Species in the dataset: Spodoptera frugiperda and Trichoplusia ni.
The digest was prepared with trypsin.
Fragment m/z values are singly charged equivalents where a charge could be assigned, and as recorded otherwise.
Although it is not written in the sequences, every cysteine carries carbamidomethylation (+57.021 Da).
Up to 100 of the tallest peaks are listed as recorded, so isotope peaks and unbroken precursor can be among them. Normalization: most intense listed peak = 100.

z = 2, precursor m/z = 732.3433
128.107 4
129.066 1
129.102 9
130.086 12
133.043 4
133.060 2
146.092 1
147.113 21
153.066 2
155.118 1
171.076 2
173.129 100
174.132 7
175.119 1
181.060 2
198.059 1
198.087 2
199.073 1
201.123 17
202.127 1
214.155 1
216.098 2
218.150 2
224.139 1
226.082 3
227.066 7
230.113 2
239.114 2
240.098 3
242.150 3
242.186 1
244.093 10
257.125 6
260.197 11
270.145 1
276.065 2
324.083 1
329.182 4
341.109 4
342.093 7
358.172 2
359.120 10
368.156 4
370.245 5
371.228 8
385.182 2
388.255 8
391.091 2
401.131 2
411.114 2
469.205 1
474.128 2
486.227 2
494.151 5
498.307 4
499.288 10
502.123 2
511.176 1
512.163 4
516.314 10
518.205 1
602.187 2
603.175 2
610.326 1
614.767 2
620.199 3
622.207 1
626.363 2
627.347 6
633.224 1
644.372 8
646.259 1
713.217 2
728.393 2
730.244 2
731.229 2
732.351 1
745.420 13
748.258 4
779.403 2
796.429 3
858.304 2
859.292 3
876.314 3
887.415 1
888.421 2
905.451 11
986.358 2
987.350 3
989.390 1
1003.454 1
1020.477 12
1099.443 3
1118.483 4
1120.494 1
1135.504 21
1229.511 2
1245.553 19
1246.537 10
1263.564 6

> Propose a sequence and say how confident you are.
SIQDDCTQQQIK 99%

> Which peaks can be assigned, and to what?
173.129 (a2) | 147.113 (y1) | 1135.504 (y9) | 1245.553 (y10-H2O) | 201.123 (b2) | 745.420 (y6) | 130.086 (y1-NH3) | 1020.477 (y8) | 260.197 (y2) | 905.451 (y7) | 244.093 (QD internal) | 359.120 (QDD internal) | 1246.537 (y10-NH3) | 516.314 (y4) | 499.288 (y4-NH3) | 129.102 (y1-H2O) | 388.255 (y3) | 371.228 (y3-NH3) | 644.372 (y5) | 174.132 (a2 iso1) | 257.125 (QQ internal) | 1263.564 (y10) | 627.347 (y5-NH3) | 370.245 (y3-H2O) | 133.043 (immonium C(cam)) | 1118.483 (y9-NH3) | 498.307 (y4-H2O) | 329.182 (b3) | 242.150 (IQ internal) | 385.182 (QQQ internal) | 728.393 (y6-NH3) | 216.098 (QD-CO internal) | 358.172 (TQQ internal) | 230.113 (TQ internal) | 888.421 (y7-NH3) | 276.065 (DC internal) | 391.091 (DDC internal) | 486.227 (TQQQ internal) | 202.127 (b2 iso1) | 214.155 (IQ-CO internal) | 242.186 (y2-H2O) | 518.205 (CTQQ internal) | 1003.454 (y8-NH3)

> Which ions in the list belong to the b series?
b2 and b3.

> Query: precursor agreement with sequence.
Error in ppm: -0.1 (calculated m/z 732.3434).